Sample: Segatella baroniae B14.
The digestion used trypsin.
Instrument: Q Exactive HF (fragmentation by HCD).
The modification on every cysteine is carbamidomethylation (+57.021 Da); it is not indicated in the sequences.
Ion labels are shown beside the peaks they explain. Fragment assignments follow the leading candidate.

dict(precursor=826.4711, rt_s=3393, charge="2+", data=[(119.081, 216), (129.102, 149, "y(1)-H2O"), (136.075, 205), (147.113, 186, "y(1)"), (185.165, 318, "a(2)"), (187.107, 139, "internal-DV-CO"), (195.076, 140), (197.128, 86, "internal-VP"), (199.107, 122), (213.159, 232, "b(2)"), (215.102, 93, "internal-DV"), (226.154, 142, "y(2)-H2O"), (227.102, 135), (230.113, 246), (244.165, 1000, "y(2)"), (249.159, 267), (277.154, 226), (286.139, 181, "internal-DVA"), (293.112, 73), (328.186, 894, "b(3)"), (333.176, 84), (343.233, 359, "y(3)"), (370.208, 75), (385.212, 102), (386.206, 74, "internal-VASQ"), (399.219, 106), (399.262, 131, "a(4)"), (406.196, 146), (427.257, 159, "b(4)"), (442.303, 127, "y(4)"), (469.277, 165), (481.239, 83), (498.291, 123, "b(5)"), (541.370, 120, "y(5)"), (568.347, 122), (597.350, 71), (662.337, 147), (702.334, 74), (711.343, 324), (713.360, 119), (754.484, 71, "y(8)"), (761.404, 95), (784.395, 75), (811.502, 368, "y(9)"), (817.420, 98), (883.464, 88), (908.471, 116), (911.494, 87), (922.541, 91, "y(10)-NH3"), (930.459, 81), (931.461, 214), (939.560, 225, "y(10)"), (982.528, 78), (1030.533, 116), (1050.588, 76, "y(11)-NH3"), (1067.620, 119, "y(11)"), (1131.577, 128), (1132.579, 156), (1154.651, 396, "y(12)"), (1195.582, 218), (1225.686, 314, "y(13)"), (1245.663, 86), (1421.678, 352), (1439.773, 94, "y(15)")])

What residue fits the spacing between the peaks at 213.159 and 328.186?
Observed difference: 115.027. Matching residue: aspartate (D). Residue mass: 115.027.

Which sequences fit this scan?
VIDVASQQGGGVVVVPK 99%

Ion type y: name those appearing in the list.
y1, y2, y3, y4, y5, y8, y9, y10, y11, y12, y13 and y15.

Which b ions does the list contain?
b2, b3, b4 and b5.

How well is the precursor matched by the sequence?
The calculated value is m/z 826.4725, and the resulting error is -1.7 ppm.

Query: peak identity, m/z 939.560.
Identity of m/z 939.560: y(10) - the last 10 residues (QGGGVVVVPK), charge 1+.